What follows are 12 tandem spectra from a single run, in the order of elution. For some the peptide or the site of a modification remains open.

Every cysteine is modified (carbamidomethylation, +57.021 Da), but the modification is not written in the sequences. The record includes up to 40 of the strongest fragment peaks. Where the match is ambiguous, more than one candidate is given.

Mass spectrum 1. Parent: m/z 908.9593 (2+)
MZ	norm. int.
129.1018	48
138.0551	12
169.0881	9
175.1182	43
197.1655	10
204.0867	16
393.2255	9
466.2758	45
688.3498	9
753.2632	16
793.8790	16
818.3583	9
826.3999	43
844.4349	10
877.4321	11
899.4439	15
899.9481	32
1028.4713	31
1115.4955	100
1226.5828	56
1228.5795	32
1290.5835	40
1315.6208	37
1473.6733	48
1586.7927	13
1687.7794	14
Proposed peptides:
* KTLGTSISSDTSGDYKR picked at isotope +1 (prob. 0.99)
Formula: C75H126N22O30
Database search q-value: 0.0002
Identified fragments: y1 = 175.12 | y3 = 466.28 | y15++ = 793.88 | y7 = 826.40 | precursor-H2O++ = 899.44 | precursor-NH3++ = 899.95 | y9 = 1028.47 | y10 = 1115.50 | y11 = 1228.58 | y12 = 1315.62 | y14 = 1473.67 | y15 = 1586.79

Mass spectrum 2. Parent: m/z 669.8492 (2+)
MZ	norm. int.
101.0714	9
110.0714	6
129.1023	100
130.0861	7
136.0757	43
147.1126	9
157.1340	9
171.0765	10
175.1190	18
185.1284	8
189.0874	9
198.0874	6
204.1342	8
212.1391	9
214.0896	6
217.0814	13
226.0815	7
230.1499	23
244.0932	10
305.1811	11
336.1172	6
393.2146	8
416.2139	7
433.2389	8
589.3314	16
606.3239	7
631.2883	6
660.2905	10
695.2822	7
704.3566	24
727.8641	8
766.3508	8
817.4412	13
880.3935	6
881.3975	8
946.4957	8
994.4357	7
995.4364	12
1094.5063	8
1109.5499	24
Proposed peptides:
* TKYELN(deam)GVQTGK (prob. 0.99)
Formula: C58H95N15O21
Precursor mass error: +0.9 ppm
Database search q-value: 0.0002
Identified fragments: Q immonium = 101.07 | y1-H2O = 129.10 | y1-NH3 = 130.09 | Y immonium = 136.08 | y1 = 147.11 | y2 = 204.13 | b2-H2O = 212.14 | b2 = 230.15 | y3 = 305.18 | b3 = 393.21 | y4-NH3 = 416.21 | y4 = 433.24 | y6 = 589.33 | y7 = 704.36 | y8 = 817.44 | y9 = 946.50 | y10 = 1109.55

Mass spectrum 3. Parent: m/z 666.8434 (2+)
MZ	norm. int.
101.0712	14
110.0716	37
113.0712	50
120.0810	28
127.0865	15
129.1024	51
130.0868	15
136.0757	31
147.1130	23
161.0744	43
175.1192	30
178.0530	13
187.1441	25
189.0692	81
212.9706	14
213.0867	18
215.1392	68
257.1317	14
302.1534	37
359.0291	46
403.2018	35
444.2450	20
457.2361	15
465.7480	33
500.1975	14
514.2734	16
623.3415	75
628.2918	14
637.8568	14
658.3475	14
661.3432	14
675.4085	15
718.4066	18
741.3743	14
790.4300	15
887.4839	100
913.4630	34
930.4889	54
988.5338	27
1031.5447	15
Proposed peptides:
* GMITPDTDAK(carb)LK (prob. 0.40)
Identified fragments: y1-H2O = 129.10 | y1-NH3 = 130.09 | y1 = 147.11 | a2 = 161.07 | b2 = 189.07 | b3 = 302.15 | b4 = 403.20 | y8-NH3++ = 457.24 | y8++ = 465.75 | int(PDTDA) = 500.20 | y6 = 718.41 | y8-NH3 = 913.46 | y8 = 930.49 | y9 = 1031.54

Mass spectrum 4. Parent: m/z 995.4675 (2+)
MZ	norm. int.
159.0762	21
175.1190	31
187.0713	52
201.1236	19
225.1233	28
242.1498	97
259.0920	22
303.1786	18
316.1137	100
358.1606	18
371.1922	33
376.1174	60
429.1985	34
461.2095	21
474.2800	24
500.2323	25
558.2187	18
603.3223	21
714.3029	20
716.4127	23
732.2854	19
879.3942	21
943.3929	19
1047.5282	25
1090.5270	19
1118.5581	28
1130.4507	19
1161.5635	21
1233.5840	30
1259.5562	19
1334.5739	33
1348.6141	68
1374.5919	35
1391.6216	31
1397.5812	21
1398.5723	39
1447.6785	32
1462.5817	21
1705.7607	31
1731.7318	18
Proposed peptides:
* LQEEVDDANMELEK(carb)QR (prob. 0.90)
Formula: C80H132N24O33S
Precursor mass error: +4.8 ppm
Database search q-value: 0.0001
Identified fragments: y1 = 175.12 | b2-NH3 = 225.12 | b2 = 242.15 | y2 = 303.18 | int(EEV) = 358.16 | b3 = 371.19 | y3 = 474.28 | b4 = 500.23 | y4 = 603.32 | y5 = 716.41 | y8 = 1090.53 | y9 = 1161.56 | y10-NH3 = 1259.56 | y11-NH3 = 1374.59 | y11 = 1391.62 | y14-NH3 = 1731.73

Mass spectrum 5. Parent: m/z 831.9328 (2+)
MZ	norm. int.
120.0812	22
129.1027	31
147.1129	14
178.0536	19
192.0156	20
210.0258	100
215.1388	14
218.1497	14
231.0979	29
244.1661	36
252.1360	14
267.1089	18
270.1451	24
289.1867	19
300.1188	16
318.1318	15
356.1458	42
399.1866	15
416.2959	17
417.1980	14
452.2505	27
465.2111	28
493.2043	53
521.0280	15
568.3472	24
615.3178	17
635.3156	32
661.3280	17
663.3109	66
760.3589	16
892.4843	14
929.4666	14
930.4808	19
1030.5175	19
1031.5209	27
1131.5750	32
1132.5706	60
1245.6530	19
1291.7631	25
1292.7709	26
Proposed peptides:
* VSTEITTSNLYYAAK picked at isotope +2 (prob. 0.99)
Formula: C74H117N17O26
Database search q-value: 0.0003
Identified fragments: y1-H2O = 129.10 | y1 = 147.11 | y2 = 218.15 | b3-H2O = 270.15 | y3 = 289.19 | int(STE-H2O) = 300.12 | int(STE) = 318.13 | b4-H2O = 399.19 | b4 = 417.20 | y4 = 452.25 | y5 = 615.32 | y8 = 929.47 | y9 = 1030.52 | y9 13C = 1031.52 | y10 = 1131.58 | y10 13C = 1132.57

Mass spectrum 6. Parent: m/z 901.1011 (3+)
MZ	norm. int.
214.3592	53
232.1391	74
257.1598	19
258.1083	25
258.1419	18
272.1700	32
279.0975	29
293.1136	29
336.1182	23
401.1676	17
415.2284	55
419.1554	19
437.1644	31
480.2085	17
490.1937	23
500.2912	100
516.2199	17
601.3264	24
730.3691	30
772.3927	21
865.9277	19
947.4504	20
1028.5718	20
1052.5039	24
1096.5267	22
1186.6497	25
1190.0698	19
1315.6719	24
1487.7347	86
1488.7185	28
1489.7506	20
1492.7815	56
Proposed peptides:
* TGYDAAVEYELGDEGTGKIETPQQK picked at isotope +2 (prob. 0.90)
Formula: C116H179N29O45
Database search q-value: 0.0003
Identified fragments: y2-H2O = 257.16 | int(DAA) = 258.11 | y2-NH3 = 258.14 | int(YD) = 279.10 | int(EY) = 293.11 | int(GYD) = 336.12 | b4-H2O = 419.16 | b4 = 437.16 | b5-H2O = 490.19 | y4 = 500.29 | y5 = 601.33 | y6 = 730.37 | y9 = 1028.57 | y19-NH3++ = 1052.50 | y20++ = 1096.53 | y11 = 1186.65 | y12 = 1315.67 | y14 = 1487.73

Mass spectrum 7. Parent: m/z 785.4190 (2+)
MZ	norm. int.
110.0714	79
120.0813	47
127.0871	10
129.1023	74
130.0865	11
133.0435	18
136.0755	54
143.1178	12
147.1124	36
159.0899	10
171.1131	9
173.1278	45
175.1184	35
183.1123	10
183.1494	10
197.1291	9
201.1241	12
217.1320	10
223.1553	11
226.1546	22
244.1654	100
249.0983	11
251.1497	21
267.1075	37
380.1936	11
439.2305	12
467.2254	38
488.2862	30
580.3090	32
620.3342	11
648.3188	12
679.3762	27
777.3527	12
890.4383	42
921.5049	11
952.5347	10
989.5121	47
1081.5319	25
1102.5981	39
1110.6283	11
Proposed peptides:
* TVEHLVLECPFPK picked at isotope +1 (prob. 0.90)
Formula: C72H113N17O20S
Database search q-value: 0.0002
Identified fragments: H immonium = 110.07 | F immonium = 120.08 | y1-H2O = 129.10 | y1-NH3 = 130.09 | C(cam) immonium = 133.04 | y1 = 147.11 | a2 = 173.13 | b2-H2O = 183.11 | b2 = 201.12 | int(HL-CO) = 223.16 | y2-H2O = 226.15 | y2 = 244.17 | int(EH-H2O) = 249.10 | int(HL) = 251.15 | int(EH) = 267.11 | int(EHL) = 380.19 | a4 = 439.23 | b4 = 467.23 | y4 = 488.29 | b5 = 580.31 | y10++ = 620.33 | y5 = 648.32 | b6 = 679.38 | y6 = 777.35 | y7 = 890.44 | b8 = 921.50 | y8 = 989.51 | b9 = 1081.53 | y9 = 1102.60

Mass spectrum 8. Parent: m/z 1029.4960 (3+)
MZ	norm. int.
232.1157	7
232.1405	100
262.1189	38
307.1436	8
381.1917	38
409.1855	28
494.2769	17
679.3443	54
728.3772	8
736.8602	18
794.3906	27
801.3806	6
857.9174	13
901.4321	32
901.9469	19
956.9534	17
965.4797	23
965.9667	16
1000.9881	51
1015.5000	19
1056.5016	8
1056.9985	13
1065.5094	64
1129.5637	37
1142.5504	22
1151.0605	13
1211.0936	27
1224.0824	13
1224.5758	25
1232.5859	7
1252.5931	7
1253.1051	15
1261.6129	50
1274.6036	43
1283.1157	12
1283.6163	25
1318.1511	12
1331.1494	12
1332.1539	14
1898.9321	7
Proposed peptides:
* GFGFITYK(carb)EAQSIEDAQAHRPHNVDGR (prob. 0.90)
Formula: C134H200N42O43
Precursor mass error: -3.0 ppm
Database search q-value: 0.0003
Identified fragments: y2 = 232.14 | b3 = 262.12 | a4 = 381.19 | b4 = 409.19 | y12++ = 679.34 | y13++ = 736.86 | y7 = 794.39 | y14++ = 801.38 | y15++ = 857.92 | y16++ = 901.43 | y17-NH3++ = 956.95 | y18++ = 1000.99 | y19-H2O++ = 1056.50 | y19-NH3++ = 1057.00 | y19++ = 1065.51 | y20-NH3++ = 1142.55 | y20++ = 1151.06 | y21-NH3++ = 1224.08 | y21-NH3++ 13C = 1224.58 | y21++ = 1232.59 | y22-NH3++ = 1274.60 | y22++ = 1283.12 | y22++ 13C = 1283.62 | y23-NH3++ = 1331.15

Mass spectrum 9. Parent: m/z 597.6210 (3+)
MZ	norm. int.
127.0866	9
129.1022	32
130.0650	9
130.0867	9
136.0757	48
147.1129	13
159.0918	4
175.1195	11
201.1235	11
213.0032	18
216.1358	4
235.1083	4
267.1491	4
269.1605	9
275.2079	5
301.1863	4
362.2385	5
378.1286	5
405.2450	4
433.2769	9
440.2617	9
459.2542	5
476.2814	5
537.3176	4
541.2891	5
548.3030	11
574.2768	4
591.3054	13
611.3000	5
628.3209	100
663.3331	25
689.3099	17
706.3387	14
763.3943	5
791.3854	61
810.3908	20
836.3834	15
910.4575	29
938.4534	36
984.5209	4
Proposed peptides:
* RLWGDYFFDDASK(carb)K (prob. 0.60)
Identified fragments: b2-NH3++ = 127.09 | y1-H2O = 129.10 | y1-NH3 = 130.09 | Y immonium = 136.08 | y1 = 147.11 | W immonium = 159.09 | y2-NH3 = 301.19 | int(FDD) = 378.13 | y3 = 405.25 | y4-NH3 = 459.25 | y4 = 476.28 | y5-NH3 = 574.28 | y5 = 591.31 | b5-NH3 = 611.30 | b5 = 628.32 | y6-NH3 = 689.31 | y6 = 706.34 | a6 = 763.39 | b6 = 791.39 | y7-NH3 = 836.38 | a7 = 910.46 | b7 = 938.45

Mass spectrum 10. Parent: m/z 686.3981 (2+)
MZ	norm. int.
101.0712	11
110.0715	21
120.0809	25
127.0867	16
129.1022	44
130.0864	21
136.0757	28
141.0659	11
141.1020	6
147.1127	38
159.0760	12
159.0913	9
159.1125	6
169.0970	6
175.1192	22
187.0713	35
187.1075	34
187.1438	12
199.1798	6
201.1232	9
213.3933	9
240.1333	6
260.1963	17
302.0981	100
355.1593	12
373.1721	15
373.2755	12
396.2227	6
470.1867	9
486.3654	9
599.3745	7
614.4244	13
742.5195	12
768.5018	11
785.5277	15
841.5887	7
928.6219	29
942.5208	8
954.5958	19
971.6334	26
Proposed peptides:
* ADDVSVK(carb)QLLIK (prob. 0.85)
Formula: C60H106N16O20
Precursor mass error: +3.4 ppm
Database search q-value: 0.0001
Identified fragments: Q immonium = 101.07 | y1-H2O = 129.10 | y1-NH3 = 130.09 | y1 = 147.11 | a2 = 159.08 | int(VS-CO) = 159.11 | int(VS-H2O) = 169.10 | b2 = 187.07 | int(VS) = 187.11 | y2 = 260.20 | b3 = 302.10 | b5-H2O = 470.19 | y4 = 486.37 | y5 = 614.42 | y6-NH3 = 768.50 | y6 = 785.53 | y8-NH3 = 954.60 | y8 = 971.63

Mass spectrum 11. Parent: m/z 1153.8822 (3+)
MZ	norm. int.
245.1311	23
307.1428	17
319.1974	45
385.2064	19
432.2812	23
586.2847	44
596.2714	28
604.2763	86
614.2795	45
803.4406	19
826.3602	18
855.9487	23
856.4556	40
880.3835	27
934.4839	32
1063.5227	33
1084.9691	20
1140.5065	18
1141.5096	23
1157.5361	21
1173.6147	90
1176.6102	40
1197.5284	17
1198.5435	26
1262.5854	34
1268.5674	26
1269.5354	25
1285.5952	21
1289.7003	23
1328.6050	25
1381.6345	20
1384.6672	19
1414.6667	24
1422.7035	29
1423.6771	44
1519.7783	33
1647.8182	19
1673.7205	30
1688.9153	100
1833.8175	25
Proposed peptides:
* LMMTHPDQGEQIYEHQTEILEMWNALTAK picked at isotope +2 (prob. 0.99)
Formula: C151H233N39O48S3
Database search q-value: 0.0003
Identified fragments: b2 = 245.13 | y3 = 319.20 | y4 = 432.28 | a5 = 586.28 | b5-H2O = 596.27 | b5 = 614.28 | y7 = 803.44 | b7 = 826.36 | y8 = 934.48 | y9 = 1063.52 | b18++ = 1084.97 | b19++ = 1141.51 | y10 = 1176.61 | b21++ = 1262.59 | y11 = 1289.70 | b12 = 1381.63 | y13 = 1519.78 | y14 = 1647.82 | b14 = 1673.72

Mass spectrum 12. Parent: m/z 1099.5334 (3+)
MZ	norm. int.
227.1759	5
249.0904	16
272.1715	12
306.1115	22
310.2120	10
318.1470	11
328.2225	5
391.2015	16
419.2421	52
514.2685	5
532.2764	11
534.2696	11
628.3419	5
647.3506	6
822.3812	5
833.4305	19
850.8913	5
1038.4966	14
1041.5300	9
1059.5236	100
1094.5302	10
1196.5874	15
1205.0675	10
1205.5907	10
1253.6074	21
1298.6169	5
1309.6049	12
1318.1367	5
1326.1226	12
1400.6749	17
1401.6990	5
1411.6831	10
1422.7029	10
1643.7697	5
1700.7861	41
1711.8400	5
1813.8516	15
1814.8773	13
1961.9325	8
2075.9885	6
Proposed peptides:
* LITM(ox)GLGGEGYLNFIGNEFGHPEWLDFPR picked at isotope +1 (prob. 0.60)
* LITM(ox)GLGGEGYLN(deam)FIGNEFGHPEWLDFPR (prob. 0.25)
Identified fragments under the best match: b2 = 227.18 | int(TM(ox)) = 249.09 | y2 = 272.17 | int(TM(ox)G) = 306.11 | b3-H2O = 310.21 | int(M(ox)GL) = 318.15 | b3 = 328.22 | y3 = 419.24 | b5-H2O = 514.27 | b5 = 532.28 | y4 = 534.27 | y5 = 647.35 | y13++ = 822.38 | y6 = 833.43 | y14++ = 850.89 | y8-H2O = 1041.53 | y8 = 1059.52 | y18++ = 1094.53 | y9 = 1196.59 | y10 = 1253.61 | y23++ = 1326.12 | y11 = 1400.67 | y13 = 1643.77 | y14 = 1700.79 | y15 = 1813.85

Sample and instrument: The sample material stems from Dreissena polymorpha. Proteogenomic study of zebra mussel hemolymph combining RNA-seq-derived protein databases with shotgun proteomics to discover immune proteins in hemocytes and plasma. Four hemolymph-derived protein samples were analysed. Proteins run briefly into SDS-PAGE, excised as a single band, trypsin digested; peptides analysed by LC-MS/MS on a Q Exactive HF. Digested with trypsin.